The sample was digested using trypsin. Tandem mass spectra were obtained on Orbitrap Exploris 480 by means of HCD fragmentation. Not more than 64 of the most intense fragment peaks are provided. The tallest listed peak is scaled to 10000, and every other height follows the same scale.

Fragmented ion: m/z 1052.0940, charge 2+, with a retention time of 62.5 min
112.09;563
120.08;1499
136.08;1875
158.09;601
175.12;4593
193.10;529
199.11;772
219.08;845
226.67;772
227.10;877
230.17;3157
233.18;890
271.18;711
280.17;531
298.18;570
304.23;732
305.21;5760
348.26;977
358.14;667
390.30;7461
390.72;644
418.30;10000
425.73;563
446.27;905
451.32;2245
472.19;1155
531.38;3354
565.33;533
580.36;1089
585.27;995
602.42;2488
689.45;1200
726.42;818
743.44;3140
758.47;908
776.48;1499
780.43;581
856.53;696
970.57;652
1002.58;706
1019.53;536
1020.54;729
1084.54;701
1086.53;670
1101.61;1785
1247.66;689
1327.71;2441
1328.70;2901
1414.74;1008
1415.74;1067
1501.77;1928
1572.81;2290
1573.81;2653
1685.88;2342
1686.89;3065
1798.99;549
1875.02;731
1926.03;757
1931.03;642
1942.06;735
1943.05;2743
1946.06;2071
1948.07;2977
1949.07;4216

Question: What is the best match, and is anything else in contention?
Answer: (+304.21)-IIASSPEMNLPTVSALR [very high, 99%]

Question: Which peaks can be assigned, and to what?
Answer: 112.09 [imm(R-NH3)] | 158.09 [y1-NH3] | 175.12 [y1] | 199.11 [int(PT)] | 227.10 [int(PE)] | 271.18 [y2-NH3] | 280.17 [int(PTV-H2O)] | 298.18 [int(PTV)] | 305.21 [whole tag] | 358.14 [int(PEM)] | 390.30 [a1] | 418.30 [b1] | 446.27 [y4] | 472.19 [int(PEMN)] | 531.38 [b2] | 585.27 [int(PEMNL)] | 602.42 [b3] | 689.45 [b4] | 726.42 [y7-NH3] | 743.44 [y7] | 758.47 [b5-H2O] | 776.48 [b5] | 856.53 [y8] | 970.57 [y9] | 1002.58 [b7] | 1101.61 [y10] | 1247.66 [b9] | 1327.71 [y12] | 1328.70 [y12 M+1] | 1414.74 [y13] | 1415.74 [y13 M+1] | 1501.77 [y14] | 1572.81 [y15] | 1573.81 [y15 M+1] | 1685.88 [y16] | 1686.89 [y16 M+1]

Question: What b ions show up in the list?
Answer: b1, b2, b3, b4, b5, b7 and b9.

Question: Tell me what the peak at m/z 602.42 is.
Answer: The peak at m/z 602.42 comes from b3, that is, the first 3 residues (IIA), charge 1+.

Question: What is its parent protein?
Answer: Pyrroline-5-carboxylate reductase 2 (PYCR2, Q96C36), residues 30 to 46.